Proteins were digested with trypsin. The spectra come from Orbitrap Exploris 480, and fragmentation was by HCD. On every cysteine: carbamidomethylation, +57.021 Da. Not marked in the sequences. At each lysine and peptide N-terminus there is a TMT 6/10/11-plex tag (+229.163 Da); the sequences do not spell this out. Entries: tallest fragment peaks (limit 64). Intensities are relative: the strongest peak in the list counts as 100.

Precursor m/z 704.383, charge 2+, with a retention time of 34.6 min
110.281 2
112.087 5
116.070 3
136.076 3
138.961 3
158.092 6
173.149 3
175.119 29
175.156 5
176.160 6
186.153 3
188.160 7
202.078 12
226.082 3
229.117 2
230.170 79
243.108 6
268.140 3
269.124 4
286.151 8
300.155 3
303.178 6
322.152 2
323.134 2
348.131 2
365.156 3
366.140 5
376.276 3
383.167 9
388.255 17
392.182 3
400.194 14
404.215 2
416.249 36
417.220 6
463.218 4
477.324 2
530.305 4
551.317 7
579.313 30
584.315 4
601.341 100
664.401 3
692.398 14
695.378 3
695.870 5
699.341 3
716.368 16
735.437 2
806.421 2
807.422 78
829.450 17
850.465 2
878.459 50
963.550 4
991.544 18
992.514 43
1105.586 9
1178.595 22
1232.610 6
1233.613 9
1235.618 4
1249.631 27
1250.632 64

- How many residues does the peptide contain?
  A total of 9 residues.

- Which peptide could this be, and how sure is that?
  WYIDAINQR
Est. probability: 99%

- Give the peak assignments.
  601.341 = y5, 230.170 = cleaved tag, 807.422 = b4, 878.459 = b5, 992.514 = y8, 416.249 = b1, 579.313 = b2, 175.119 = y1, 991.544 = b6, 829.450 = y7, 388.255 = a1, 716.368 = y6, 400.194 = y3-NH3, 692.398 = b3, 1105.586 = b7, 286.151 = y2-NH3, 551.317 = a2, 417.220 = y3, 303.178 = y2, 158.092 = y1-NH3, 243.108 = NQ internal, 695.870 = prec-NH3++, 112.087 = immonium R-NH3, 463.218 = YIDA internal, 963.550 = a6, 530.305 = y4, 584.315 = y5-NH3, 695.378 = prec-H2O++, 664.401 = a3, 699.341 = y6-NH3, 136.076 = immonium Y, 300.155 = IDA internal, 392.182 = YID internal, 229.117 = ID internal, 850.465 = a5

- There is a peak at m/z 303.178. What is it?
  m/z 303.178 is assigned as y2, that is, the last 2 residues (QR), charge 1+.

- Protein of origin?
  RNA polymerase sigma-54 factor (rpoN, A0A1Z3W400, Chryseobacterium indologenes), residues 338 to 346; the same sequence is also encoded elsewhere (other genes: 3).